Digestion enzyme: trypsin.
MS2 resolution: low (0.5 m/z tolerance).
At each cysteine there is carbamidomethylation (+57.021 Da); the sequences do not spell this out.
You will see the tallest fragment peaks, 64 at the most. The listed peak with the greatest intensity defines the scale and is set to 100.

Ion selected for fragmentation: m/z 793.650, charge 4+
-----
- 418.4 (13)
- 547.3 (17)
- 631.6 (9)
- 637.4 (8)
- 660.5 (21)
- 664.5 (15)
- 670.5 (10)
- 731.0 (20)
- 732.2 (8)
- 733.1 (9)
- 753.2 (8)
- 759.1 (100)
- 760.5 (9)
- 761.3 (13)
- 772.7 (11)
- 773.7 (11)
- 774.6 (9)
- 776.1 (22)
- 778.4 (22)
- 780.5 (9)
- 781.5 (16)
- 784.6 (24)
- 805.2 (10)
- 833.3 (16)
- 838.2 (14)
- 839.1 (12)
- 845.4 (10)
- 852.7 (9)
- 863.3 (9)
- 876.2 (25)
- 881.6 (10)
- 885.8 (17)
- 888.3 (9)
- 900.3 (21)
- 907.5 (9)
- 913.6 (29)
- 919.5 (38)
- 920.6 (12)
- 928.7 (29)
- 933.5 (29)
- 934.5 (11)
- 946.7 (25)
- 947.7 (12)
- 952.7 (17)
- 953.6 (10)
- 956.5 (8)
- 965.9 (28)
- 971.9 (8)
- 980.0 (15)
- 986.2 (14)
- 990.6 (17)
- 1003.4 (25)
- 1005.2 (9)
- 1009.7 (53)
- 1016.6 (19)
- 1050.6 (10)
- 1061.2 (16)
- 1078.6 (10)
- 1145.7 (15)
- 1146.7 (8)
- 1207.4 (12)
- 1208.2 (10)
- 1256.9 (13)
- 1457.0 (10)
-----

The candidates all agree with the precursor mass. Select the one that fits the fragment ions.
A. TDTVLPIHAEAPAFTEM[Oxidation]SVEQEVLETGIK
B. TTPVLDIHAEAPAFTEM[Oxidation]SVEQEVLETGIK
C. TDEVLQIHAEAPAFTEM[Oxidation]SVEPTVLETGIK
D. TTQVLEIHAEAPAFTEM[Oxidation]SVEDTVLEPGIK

A, sequence TDTVLPIHAEAPAFTEM[Oxidation]SVEQEVLETGIK.

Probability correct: 98%
Annotation:
ion	m/z
y4	418.4
y5	547.3
y6	660.5
y7	759.1
y8	888.3
y25^3	919.5
y16^2	928.7
y27^3	986.2
b19-H2O^2	1005.2
y9	1016.6
b20^2	1078.6
y10	1145.7
y10 iso1	1146.7
b23^2	1256.9
b27^2	1457.0